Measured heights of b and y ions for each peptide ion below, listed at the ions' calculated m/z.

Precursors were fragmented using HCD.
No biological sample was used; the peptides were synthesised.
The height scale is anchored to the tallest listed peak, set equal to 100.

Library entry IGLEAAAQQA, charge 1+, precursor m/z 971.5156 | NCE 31
(171.113;26) [b2] (218.114;55) [y2]
(284.197;23) [b3] (346.172;24) [y3]
(413.239;33) [b4] (417.209;15) [y4]
(484.277;42) [b5] (488.246;20) [y5]
(555.314;100) [b6] (559.283;15) [y6]
(626.351;59) [b7] (754.409;59) [b8]
(882.468;23) [b9]

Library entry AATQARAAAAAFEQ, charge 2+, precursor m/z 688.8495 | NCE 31
(143.081;5) [b2] (147.076;85) [y1]
(244.129;7) [b3] (276.119;29) [y2]
(406.722;16) [b9^2] (423.187;20) [y3]
(442.241;38) [b10^2] (477.759;17) [b11^2]
(494.225;7) [y4] (565.262;3) [y5]
(599.326;5) [b6] (636.299;4) [y6]
(670.363;7) [b7] (741.400;20) [b8]
(812.437;28) [b9] (883.474;47) [b10]
(954.512;100) [b11] (1005.511;11) [y10]
(1101.580;58) [b12] (1230.623;57) [b13]

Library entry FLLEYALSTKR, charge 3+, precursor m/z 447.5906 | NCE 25
(175.119;2) [y1] (246.150;1) [y4^2]
(261.160;19) [b2] (302.692;2) [y5^2]
(338.211;2) [y6^2] (374.244;1) [b3]
(404.262;2) [y3] (419.743;20) [y7^2]
(484.264;19) [y8^2] (491.294;12) [y4]
(540.806;100) [y9^2] (597.348;19) [y10^2]
(604.378;9) [y5] (675.415;9) [y6]
(838.478;13) [y7] (967.521;3) [y8]

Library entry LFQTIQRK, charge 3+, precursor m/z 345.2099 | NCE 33
(147.113;6) [y1] (216.140;2) [y3^2]
(261.160;3) [b2] (272.682;5) [y4^2]
(303.214;16) [y2] (323.206;5) [y5^2]
(387.235;3) [y6^2] (389.218;1) [b3]
(431.272;53) [y3] (444.259;2) [b7^2]
(460.769;3) [y7^2] (544.357;42) [y4]
(645.404;100) [y5] (773.463;15) [y6]

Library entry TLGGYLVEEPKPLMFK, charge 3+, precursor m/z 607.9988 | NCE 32
(147.113;17) [y1] (215.139;48) [b2]
(272.160;4) [b3] (294.181;21) [y2]
(329.182;3) [b4] (425.222;8) [y3]
(430.757;5) [y7^2] (492.245;3) [b5]
(538.306;1) [y4] (559.799;7) [y9^2]
(609.334;21) [y10^2] (635.359;38) [y5]
(665.876;22) [y11^2] (747.407;9) [y12^2]
(763.453;3) [y6] (775.918;10) [y13^2]
(804.429;100) [y14^2] (860.506;63) [y7]
(860.971;6) [y15^2] (989.549;19) [y8]
(1118.591;48) [y9] (1217.660;30) [y10]
(1330.744;5) [y11]

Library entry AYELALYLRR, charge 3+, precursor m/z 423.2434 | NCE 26
(175.119;4) [y1] (235.108;7) [b2]
(360.729;2) [y5^2] (364.150;1) [b3]
(396.248;10) [y6^2] (452.790;28) [y7^2]
(517.311;100) [y8^2] (598.843;23) [y9^2]
(607.367;1) [y4]

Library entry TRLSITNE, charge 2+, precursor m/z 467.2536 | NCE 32
(148.060;41) [y1] (258.156;17) [b2]
(262.103;27) [y2] (336.706;9) [b6^2]
(371.240;8) [b3] (458.272;73) [b4]
(571.356;100) [b5] (672.404;44) [b6]
(786.447;44) [b7]

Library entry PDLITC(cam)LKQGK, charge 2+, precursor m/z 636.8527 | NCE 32
(147.113;15) [y1] (204.134;17) [y2]
(213.087;90) [b2] (326.171;98) [b3]
(332.193;17) [y3] (417.729;5) [y7^2]
(439.255;15) [b4] (460.288;16) [y4]
(474.271;3) [y8^2] (530.813;19) [y9^2]
(540.303;4) [b5] (563.800;2) [b10^2]
(573.372;12) [y5] (588.326;18) [y10^2]
(700.333;5) [b6] (733.403;23) [y6]
(813.417;4) [b7] (834.450;100) [y7]
(941.512;2) [b8] (947.534;39) [y8]
(1060.618;17) [y9] (1069.571;4) [b9]
(1175.645;15) [y10]